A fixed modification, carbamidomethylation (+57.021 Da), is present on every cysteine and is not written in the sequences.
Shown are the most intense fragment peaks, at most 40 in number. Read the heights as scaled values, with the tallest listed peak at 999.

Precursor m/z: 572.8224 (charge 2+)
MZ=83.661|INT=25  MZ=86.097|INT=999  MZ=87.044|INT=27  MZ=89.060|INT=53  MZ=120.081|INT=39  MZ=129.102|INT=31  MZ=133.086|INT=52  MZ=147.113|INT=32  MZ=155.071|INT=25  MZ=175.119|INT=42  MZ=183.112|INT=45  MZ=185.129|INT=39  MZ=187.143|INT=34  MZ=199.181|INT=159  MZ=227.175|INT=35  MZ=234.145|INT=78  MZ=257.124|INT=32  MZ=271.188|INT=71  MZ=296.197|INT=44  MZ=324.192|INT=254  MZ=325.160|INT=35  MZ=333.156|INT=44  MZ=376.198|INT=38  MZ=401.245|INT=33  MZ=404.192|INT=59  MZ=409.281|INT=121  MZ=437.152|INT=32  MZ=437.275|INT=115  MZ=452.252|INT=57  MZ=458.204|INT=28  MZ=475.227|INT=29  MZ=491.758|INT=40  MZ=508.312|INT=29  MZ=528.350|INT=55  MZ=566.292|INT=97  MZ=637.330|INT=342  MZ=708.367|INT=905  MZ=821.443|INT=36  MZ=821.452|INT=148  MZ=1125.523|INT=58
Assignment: (-17.03)-QVLIAANFASK - 99%
Calculated monoisotopic mass: 1143.6288 Da; Precursor mass error: +1.3 ppm; Residues the ladder does not order: Q1-L3, F8-A9
Peak assignments: 86.097 = L/I immonium | 708.367 = y7 | 637.330 = y6 | 324.192 = b3 | 199.181 = internal-LI-CO | 821.452 = y8 | 409.281 = a4 | 437.275 = b4 | 566.292 = y5 | 234.145 = y2 | 404.192 = internal-AANF | 452.252 = y4 | 183.112 = a2 | 296.197 = a3 | 333.156 = internal-ANF | 185.129 = internal-IA | 120.081 = F immonium | 227.175 = internal-LI | 147.113 = y1 | 257.124 = internal-AAN | 129.102 = y1-H2O | 508.312 = b5

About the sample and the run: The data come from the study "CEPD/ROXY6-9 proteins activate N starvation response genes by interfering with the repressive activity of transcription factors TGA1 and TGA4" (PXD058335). The biological material was derived from Arabidopsis thaliana. The sample: strain: Col-0; material: root; treatment: biotin 150 µM, 1 h; extract: streptavidin pull-down of biotinylated proteins. Proteolytic enzyme: trypsin. Run on Q Exactive HF. Fragment m/z values are singly charged equivalents where a charge could be assigned, and as recorded otherwise.